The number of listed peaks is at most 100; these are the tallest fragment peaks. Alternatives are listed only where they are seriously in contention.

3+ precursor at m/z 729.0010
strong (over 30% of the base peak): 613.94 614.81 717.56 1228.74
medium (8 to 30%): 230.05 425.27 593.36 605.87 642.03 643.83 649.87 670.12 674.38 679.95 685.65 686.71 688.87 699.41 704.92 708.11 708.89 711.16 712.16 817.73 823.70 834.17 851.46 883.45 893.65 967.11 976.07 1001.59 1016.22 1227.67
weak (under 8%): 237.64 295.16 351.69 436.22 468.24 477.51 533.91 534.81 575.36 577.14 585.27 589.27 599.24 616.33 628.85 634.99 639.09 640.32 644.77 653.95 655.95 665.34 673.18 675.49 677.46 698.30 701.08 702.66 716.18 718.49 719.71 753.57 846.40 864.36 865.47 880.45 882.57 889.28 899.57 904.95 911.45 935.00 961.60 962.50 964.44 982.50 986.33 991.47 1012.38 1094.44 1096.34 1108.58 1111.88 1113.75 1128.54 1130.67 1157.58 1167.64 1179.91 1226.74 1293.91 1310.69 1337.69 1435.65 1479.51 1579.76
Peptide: FSESTTVFTGQC[Trioxidation]FIDRNGK
Confidence: favoured
Ion assignments: 425.27 is y(7)++; 589.27 is y(5); 593.36 is y(10)++ or b(11)++; 643.83 is y(11)++; 717.56 is y(12)++; 817.73 is y(14)++; 899.57 is b(8); 911.45 is y(16)++; 967.11 is y(17)-H2O++; 976.07 is y(17)++; 991.47 is b(17)++; 1128.54 is y(9)

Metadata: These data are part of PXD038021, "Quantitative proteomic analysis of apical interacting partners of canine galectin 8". Source species: Canis lupus familiaris. Sample conditions: treatment: GST-galectin 8 pull-down; extract: apical biotinylation and two-step affinity purification. Protease: trypsin. Spectra were recorded on LTQ Orbitrap Elite using CID fragmentation. Fragments were measured at unit resolution, so match them within 0.5 m/z.